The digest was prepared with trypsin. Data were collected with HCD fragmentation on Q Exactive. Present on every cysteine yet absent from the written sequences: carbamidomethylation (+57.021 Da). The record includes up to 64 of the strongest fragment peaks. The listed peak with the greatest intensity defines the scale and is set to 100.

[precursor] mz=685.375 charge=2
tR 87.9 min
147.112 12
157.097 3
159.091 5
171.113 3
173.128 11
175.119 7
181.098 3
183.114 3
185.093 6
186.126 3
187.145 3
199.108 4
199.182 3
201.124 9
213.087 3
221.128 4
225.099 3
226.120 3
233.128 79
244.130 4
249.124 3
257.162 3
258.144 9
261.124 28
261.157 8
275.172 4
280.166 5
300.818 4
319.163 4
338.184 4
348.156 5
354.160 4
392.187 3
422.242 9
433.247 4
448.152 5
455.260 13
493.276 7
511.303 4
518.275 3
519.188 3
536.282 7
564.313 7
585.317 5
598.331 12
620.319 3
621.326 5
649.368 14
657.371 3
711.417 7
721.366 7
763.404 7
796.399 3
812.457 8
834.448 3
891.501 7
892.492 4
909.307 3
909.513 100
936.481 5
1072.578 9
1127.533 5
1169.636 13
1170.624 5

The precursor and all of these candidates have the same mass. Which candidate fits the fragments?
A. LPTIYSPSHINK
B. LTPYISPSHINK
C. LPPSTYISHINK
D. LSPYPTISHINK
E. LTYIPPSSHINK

LSPYPTISHINK, choice D.

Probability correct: 99%
Assignments: 909.513 [y8]; 233.128 [int. PY-CO]; 261.124 [int. PY]; 649.368 [int. PTISHI]; 455.260 [y8++]; 1169.636 [y10]; 598.331 [y5]; 147.112 [y1]; 173.128 [a2]; 1072.578 [y9]; 201.124 [b2]; 261.157 [y2]; 812.457 [y7]; 891.501 [y8-H2O]; 536.282 [int. PTISH]; 711.417 [y6]; 185.093 [int. SP]; 585.317 [y10++]; 348.156 [int. SPY]; 280.166 [b3-H2O]; 199.108 [int. PT]; 511.303 [y4]; 338.184 [int. ISH]; 244.130 [y2-NH3]; 892.492 [y8-NH3]; 171.113 [int. PT-CO]; 183.114 [b2-H2O]; 225.099 [int. SH]; 620.319 [y11-NH3++]; 157.097 [int. SP-CO]; 181.098 [int. PT-H2O]